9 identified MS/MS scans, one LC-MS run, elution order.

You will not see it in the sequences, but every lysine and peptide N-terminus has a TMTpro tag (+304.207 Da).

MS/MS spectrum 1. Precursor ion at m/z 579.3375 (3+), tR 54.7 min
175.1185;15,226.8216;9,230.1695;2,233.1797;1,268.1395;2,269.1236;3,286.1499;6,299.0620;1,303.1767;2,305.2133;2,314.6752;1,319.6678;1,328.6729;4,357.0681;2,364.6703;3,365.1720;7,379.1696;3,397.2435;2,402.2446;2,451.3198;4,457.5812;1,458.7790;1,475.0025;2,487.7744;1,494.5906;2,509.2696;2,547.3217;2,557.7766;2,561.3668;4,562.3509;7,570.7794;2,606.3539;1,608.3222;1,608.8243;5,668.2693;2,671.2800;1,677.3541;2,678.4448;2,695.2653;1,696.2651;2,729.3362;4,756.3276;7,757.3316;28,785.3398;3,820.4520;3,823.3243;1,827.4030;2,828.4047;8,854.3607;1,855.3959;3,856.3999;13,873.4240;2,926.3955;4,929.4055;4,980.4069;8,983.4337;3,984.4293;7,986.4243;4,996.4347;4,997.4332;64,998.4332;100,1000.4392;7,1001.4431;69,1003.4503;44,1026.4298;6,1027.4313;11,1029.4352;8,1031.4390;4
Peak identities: 451.3198: y(1); 678.4448: y(3); 458.7790: y(5) 2+; 606.3539: b(3); 820.4520: b(5); 561.3668: y(2)-H2O; 562.3509: y(2)-NH3; 305.2133: whole tag
Putative IDs:
#1 GPFVDTHVQK (confidence 90%)
Precursor mass error: -0.4 ppm
Matched intensity: 5%
Precursor neutral mass: 1734.991 Da

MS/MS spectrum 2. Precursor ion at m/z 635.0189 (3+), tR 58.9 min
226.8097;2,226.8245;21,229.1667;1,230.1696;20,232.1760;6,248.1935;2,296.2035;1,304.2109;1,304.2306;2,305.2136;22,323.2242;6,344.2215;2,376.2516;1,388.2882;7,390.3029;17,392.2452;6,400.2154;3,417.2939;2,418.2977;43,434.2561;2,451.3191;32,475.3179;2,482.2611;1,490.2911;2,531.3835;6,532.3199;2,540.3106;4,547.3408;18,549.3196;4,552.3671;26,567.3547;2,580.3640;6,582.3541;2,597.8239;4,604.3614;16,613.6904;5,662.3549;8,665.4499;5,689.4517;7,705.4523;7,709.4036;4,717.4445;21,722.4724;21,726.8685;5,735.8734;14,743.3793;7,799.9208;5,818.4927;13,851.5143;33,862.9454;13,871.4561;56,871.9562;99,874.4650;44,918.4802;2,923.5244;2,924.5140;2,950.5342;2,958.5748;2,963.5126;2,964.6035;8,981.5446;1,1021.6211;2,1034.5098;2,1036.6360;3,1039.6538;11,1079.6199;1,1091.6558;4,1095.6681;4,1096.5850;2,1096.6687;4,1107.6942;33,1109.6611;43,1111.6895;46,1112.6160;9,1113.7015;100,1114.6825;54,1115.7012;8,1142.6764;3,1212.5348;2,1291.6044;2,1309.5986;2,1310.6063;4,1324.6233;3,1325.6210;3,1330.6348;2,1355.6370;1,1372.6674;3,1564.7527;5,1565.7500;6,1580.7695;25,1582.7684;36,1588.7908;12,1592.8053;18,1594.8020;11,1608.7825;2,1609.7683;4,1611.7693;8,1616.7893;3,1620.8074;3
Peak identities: 451.3191: y(1); 580.3640: y(2); 709.4036: y(3); 1372.6674: y(9); 743.3793: y(10) 2+; 418.2977: b(1); 531.3835: b(2); 705.4523: b(4); 923.5244: b(6); 1079.6199: b(7); 540.3106: b(7) 2+; 597.8239: b(8) 2+; 662.3549: b(9) 2+; 726.8685: b(10) 2+; 963.5126: y(5)-NH3; 482.2611: y(5)-NH3 2+; 1355.6370: y(9)-NH3; 390.3029: a(1); 305.2136: whole tag
Putative IDs:
#1 ILSSMSRDEEK (confidence 90%)
Precursor mass error: -1.5 ppm
Matched intensity: 15%
Precursor neutral mass: 1902.035 Da

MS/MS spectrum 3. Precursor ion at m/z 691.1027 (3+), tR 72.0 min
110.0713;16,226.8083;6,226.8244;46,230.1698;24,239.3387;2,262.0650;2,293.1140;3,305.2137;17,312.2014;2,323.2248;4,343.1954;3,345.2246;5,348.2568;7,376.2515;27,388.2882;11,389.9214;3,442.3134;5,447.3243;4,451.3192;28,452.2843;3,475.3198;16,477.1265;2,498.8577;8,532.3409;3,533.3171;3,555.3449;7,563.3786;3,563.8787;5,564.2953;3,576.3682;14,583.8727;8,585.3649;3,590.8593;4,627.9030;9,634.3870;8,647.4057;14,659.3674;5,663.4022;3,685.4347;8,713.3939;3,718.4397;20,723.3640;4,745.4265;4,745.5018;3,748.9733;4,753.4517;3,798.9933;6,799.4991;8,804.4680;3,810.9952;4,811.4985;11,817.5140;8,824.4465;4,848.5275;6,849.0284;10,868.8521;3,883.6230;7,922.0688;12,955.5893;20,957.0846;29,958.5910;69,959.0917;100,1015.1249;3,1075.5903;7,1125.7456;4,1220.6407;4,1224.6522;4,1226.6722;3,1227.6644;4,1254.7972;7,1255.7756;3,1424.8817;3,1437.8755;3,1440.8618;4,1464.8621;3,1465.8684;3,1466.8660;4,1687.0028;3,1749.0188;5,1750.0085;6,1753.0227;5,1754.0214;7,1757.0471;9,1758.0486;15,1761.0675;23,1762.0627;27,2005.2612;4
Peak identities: 451.3192: y(1); 883.6230: y(2); 442.3134: y(2) 2+; 498.8577: y(3) 2+; 1125.7456: y(4); 563.3786: y(4) 2+; 1254.7972: y(5); 627.9030: y(5) 2+; 1424.8817: y(7); 576.3682: b(3); 647.4057: b(4); 817.5140: b(6); 1075.5903: b(8); 810.9952: b(10) 2+; 799.4991: b(6)-H2O; 685.4347: precursor-NH3 3+; 305.2137: whole tag
Putative IDs:
#1 SLAALGEELKK (confidence 99%)
Precursor mass error: -0.4 ppm
Matched intensity: 18%
Precursor neutral mass: 2070.286 Da

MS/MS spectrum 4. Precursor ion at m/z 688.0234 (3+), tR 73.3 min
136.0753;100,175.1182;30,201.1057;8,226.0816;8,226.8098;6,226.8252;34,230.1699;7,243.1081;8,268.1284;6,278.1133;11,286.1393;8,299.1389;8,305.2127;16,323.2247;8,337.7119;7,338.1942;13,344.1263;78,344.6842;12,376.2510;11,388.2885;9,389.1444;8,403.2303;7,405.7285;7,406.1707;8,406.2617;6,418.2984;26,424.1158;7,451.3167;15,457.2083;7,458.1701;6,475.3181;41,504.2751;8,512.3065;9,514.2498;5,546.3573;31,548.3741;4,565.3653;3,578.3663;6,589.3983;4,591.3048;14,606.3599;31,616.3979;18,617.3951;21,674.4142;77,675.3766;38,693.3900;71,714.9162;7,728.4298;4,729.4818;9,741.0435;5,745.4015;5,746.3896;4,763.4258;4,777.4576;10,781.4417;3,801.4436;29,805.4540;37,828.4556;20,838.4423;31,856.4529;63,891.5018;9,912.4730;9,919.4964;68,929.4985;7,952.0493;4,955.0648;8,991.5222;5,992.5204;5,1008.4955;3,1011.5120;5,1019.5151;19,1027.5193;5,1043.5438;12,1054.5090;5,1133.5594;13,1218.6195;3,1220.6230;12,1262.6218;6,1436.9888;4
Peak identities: 175.1182: y(1); 403.2303: y(3); 504.2751: y(4); 591.3048: y(5); 344.6842: y(6) 2+; 801.4436: y(7); 929.4985: y(8); 1043.5438: y(9); 418.2984: b(1); 475.3181: b(2); 606.3599: b(3); 693.3900: b(4); 856.4529: b(5); 1019.5151: b(6); 1133.5594: b(7); 912.4730: y(8)-NH3; 675.3766: b(4)-H2O; 838.4423: b(5)-H2O; 578.3663: a(3); 828.4556: a(5); 991.5222: a(6); 243.1081: internal NQ; 268.1284: internal PST-H2O; 278.1133: internal YN; 286.1393: internal PST; 406.1707: internal YNQ; 514.2498: internal PSTID; 136.0753: immonium Y; 305.2127: whole tag; 992.5204: a(6) isotope
Putative IDs:
#1 IGMSYYNQLPSTIDR (confidence 99%)
Precursor mass error: -2.0 ppm
Matched intensity: 51%
Precursor neutral mass: 2061.048 Da

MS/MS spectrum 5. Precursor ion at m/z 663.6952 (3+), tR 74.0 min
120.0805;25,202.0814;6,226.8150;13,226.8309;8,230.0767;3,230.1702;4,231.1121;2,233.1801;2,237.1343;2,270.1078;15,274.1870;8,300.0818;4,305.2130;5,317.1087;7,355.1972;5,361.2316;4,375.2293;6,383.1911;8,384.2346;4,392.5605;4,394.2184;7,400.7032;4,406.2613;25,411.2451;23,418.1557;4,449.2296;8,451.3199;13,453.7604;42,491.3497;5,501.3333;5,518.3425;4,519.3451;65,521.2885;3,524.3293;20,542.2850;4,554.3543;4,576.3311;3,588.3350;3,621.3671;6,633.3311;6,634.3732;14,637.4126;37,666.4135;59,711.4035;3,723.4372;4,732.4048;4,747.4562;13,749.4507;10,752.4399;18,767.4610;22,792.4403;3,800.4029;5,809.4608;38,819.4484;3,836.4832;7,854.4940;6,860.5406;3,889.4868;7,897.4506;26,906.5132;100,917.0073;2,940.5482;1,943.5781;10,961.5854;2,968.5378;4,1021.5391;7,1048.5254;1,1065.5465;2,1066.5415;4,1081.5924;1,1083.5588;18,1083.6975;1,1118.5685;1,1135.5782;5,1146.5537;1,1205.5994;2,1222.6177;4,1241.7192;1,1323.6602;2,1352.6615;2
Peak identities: 274.1870: y(2); 411.2451: y(3); 524.3293: y(4); 637.4126: y(5); 752.4399: y(6); 809.4608: y(7); 906.5132: y(8); 453.7604: y(8) 2+; 1021.5391: y(9); 1135.5782: y(10); 1222.6177: y(11); 1323.6602: y(12); 406.2613: b(1); 519.3451: b(2); 666.4135: b(3); 767.4610: b(4); 854.4940: b(5); 968.5378: b(6); 1083.5588: b(7); 1352.6615: b(10); 394.2184: y(3)-NH3; 792.4403: y(7)-NH3; 889.4868: y(8)-NH3; 1205.5994: y(11)-NH3; 501.3333: b(2)-H2O; 749.4507: b(4)-H2O; 836.4832: b(5)-H2O; 1065.5465: b(7)-H2O; 1066.5415: b(7)-NH3; 491.3497: a(2); 202.0814: internal SN; 230.0767: internal ND; 237.1343: internal HV; 270.1078: internal DPG; 317.1087: internal SND; 383.1911: internal PGDL; 418.1557: internal TSND; 633.3311: internal PGDLIH; 120.0805: immonium F; 305.2130: whole tag
Putative IDs:
#1 TLFTSNDPGDLIHVR (confidence 99%)
Precursor mass error: -0.7 ppm
Matched intensity: 76%
Precursor neutral mass: 1988.064 Da

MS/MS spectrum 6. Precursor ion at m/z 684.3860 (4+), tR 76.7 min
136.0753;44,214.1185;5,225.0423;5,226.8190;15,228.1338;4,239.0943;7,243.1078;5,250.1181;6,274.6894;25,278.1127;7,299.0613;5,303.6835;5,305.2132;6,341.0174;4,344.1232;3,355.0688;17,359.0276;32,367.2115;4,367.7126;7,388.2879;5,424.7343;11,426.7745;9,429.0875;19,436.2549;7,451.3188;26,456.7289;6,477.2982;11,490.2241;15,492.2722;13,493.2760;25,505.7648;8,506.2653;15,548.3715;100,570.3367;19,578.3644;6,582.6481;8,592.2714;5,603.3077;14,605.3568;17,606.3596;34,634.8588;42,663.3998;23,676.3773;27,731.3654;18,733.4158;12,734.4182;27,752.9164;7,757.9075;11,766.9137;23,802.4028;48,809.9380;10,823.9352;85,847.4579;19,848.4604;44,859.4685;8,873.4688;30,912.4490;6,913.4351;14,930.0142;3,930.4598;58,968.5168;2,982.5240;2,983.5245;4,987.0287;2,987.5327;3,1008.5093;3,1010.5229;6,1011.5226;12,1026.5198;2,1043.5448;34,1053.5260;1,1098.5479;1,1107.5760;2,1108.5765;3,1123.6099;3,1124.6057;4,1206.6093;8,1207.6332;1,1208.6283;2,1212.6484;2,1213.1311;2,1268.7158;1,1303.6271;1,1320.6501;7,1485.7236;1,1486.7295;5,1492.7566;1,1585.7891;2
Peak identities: 451.3188: y(1); 548.3715: y(2); 274.6894: y(2) 2+; 663.3998: y(3); 426.7745: b(2) 2+; 477.2982: b(3) 2+; 570.3367: b(4) 2+; 1268.7158: b(5); 634.8588: b(5) 2+; 766.9137: b(7) 2+; 823.9352: b(8) 2+; 873.4688: b(9) 2+; 930.0142: b(10) 2+; 987.0287: b(11) 2+; 676.3773: b(6)-H2O 2+; 757.9075: b(7)-H2O 2+; 214.1185: internal NV; 228.1338: internal LN; 250.1181: internal YN-CO; 278.1127: internal YN; 136.0753: immonium Y; 305.2132: whole tag; 987.5327: b(11) 2+ isotope
Putative IDs:
#1 KDTWETYNVLNVDPK (confidence 99%)
Precursor mass error: -0.4 ppm
Matched intensity: 42%
Precursor neutral mass: 2733.515 Da
Looks chimeric with: MGLQNYLQAQIREEG, charge 3, m/z 685.36; its peaks: 490.2241: y(4); 493.2760: b(2); 603.3077: y(5); 606.3596: b(3); 731.3654: y(6); 734.4182: b(4); 802.4028: y(7); 848.4604: b(5); 930.4598: y(8); 1011.5226: b(6); 1043.5448: y(9); 1124.6057: b(7); 1206.6093: y(10); 1320.6501: y(11)

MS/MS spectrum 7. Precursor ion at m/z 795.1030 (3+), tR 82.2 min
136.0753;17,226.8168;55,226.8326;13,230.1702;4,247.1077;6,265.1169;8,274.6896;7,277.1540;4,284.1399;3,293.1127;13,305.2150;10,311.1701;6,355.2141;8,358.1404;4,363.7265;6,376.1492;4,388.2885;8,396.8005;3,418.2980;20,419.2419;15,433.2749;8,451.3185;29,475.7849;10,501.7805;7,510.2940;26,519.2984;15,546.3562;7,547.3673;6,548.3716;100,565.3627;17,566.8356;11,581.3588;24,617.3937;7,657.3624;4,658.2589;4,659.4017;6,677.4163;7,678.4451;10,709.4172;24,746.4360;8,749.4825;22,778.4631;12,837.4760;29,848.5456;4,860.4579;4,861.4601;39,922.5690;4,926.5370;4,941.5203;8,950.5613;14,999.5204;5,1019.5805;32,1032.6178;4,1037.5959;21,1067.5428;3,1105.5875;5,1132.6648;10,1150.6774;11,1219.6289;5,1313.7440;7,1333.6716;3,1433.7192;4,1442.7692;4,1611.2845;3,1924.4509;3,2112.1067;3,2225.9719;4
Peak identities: 451.3185: y(1); 548.3716: y(2); 274.6896: y(2) 2+; 677.4163: y(3); 778.4631: y(4); 941.5203: y(5); 418.2980: b(1); 581.3588: b(2); 709.4172: b(3); 837.4760: b(4); 950.5613: b(5); 1037.5959: b(6); 1150.6774: b(7); 1313.7440: b(8); 1442.7692: b(9); 659.4017: y(3)-H2O; 1019.5805: b(6)-H2O; 1132.6648: b(7)-H2O; 922.5690: a(5); 247.1077: internal YT-H2O; 265.1169: internal YT; 277.1540: internal IY; 293.1127: internal YE; 136.0753: immonium Y; 305.2150: whole tag
Putative IDs:
#1 LYQQLSIYEYTEPK (confidence 99%)
Precursor mass error: -4.0 ppm
Matched intensity: 53%
Precursor neutral mass: 2382.287 Da

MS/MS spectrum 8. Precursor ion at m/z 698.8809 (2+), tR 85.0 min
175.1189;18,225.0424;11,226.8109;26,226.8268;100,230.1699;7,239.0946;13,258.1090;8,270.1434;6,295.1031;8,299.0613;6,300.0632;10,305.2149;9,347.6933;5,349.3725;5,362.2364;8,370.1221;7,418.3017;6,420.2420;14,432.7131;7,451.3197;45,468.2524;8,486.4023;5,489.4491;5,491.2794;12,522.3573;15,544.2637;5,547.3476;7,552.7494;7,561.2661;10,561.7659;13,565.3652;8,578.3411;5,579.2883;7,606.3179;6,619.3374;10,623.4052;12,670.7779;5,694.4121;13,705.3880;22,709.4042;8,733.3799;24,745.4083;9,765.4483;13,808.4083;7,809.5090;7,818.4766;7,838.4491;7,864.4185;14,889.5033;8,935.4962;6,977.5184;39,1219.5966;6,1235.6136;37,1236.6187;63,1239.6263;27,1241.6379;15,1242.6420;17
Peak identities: 175.1189: y(1); 579.2883: y(5); 977.5184: y(8); 420.2420: b(1); 606.3179: b(2); 705.3880: b(3); 818.4766: b(4); 889.5033: b(5); 305.2149: whole tag
Putative IDs:
#1 DWVLAFADR (confidence 98%)
Precursor mass error: +0.1 ppm
Matched intensity: 16%
Precursor neutral mass: 1395.747 Da

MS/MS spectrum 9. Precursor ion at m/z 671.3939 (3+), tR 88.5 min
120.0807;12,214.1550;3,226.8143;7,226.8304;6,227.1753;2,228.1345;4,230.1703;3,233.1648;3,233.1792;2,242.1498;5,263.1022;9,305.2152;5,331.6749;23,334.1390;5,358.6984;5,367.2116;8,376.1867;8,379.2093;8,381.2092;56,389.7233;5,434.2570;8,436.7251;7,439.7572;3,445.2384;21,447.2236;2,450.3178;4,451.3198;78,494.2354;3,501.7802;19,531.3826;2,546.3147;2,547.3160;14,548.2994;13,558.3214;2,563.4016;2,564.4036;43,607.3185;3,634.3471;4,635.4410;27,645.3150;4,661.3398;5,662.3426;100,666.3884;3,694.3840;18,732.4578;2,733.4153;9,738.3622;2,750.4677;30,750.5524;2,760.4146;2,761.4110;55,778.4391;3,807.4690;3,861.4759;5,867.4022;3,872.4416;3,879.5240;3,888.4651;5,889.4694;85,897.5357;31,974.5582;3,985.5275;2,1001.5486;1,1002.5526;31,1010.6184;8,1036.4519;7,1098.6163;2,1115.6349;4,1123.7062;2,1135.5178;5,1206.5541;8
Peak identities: 451.3198: y(1); 564.4036: y(2); 635.4410: y(3); 750.4677: y(4); 897.5357: y(5); 1010.6184: y(6); 1123.7062: y(7); 434.2570: b(1); 548.2994: b(2); 662.3426: b(3); 761.4110: b(4); 889.4694: b(5); 1002.5526: b(6); 1115.6349: b(7); 732.4578: y(4)-H2O; 879.5240: y(5)-H2O; 645.3150: b(3)-NH3; 872.4416: b(5)-NH3; 985.5275: b(6)-NH3; 1098.6163: b(7)-NH3; 634.3471: a(3); 733.4153: a(4); 861.4759: a(5); 974.5582: a(6); 214.1550: internal QI-CO; 227.1753: internal II; 228.1345: internal VQ; 242.1498: internal QI; 263.1022: internal FD; 334.1390: internal FDA; 376.1867: internal IFD; 447.2236: internal IFDA; 120.0807: immonium F; 305.2152: whole tag
Putative IDs:
#1 ENNVQIIFDALK (confidence 99%)
Precursor mass error: -0.0 ppm
Matched intensity: 69%
Precursor neutral mass: 2011.160 Da

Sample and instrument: Sampled organism(s): Bdellovibrio bacteriovorus HD100. Sample details: strain: HD100 and K-12 MG1655; material: cell pellet; genotype: wild type; medium: Ca/HEPES buffer. Proteins were cut into peptides with trypsin. The instrument used was Orbitrap Fusion Lumos.